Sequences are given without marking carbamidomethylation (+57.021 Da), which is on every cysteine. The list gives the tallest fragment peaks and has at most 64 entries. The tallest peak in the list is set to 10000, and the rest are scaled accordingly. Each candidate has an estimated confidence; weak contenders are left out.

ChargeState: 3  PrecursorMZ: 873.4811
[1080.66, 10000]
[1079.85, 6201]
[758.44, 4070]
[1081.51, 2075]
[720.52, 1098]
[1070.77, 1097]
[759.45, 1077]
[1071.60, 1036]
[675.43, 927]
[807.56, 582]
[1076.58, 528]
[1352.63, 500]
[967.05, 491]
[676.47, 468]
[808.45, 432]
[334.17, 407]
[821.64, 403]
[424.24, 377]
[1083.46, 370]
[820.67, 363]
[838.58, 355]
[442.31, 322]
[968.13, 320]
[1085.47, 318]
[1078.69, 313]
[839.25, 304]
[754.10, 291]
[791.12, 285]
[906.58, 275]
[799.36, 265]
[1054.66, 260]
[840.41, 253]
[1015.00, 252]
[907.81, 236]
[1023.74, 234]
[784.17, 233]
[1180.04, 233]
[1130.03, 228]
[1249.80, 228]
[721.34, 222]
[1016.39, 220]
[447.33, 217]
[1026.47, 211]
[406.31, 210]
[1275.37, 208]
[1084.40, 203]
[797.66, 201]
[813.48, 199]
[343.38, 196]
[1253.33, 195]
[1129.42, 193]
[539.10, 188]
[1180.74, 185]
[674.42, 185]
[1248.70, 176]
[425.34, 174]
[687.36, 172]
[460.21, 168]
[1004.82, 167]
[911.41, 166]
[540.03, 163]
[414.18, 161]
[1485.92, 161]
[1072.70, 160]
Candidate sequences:
#1 TGTTVPESIHSFIGDGLVK[Label:2H(4)]PEALNK[Label:2H(4)]	probable, 90%
Modifications: a SILAC label on K19 and a SILAC label on K25
Precursor error: +0.4 ppm
Intensity explained: 25%
Bonds covered: 5 of 24
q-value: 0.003
Measured neutral mass: 2617.421 Da
Residues whose order the peaks leave open: T1-V5, P6-E7, S8-I13, G14-V18, P20-K25
Fragment matches:
- 1079.85: y(20)^2
- 720.52: y(20)^3
- 675.43: y(6)
- 807.56: y(7)
- 1352.63: b(13)-18
- 967.05: y(18)^2
- 676.47: y(6) isotope
- 442.31: b(5)-18
- 1248.70: y(12)

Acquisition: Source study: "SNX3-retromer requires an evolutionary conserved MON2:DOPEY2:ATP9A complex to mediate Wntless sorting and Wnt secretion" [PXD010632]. Species of origin: Homo sapiens. Recorded for this sample: strain: RPE-1; material: cell lysate; extract: GFP nanotrap immunoprecipitation; silac channels: GFP (light), GFP-SNX3 (medium), GFP-SNX12 (heavy). Enzyme used for proteolysis: trypsin. The measurements used LTQ Orbitrap Velos as the mass spectrometer and CID for fragmentation. Fragment tolerance: 0.5 m/z.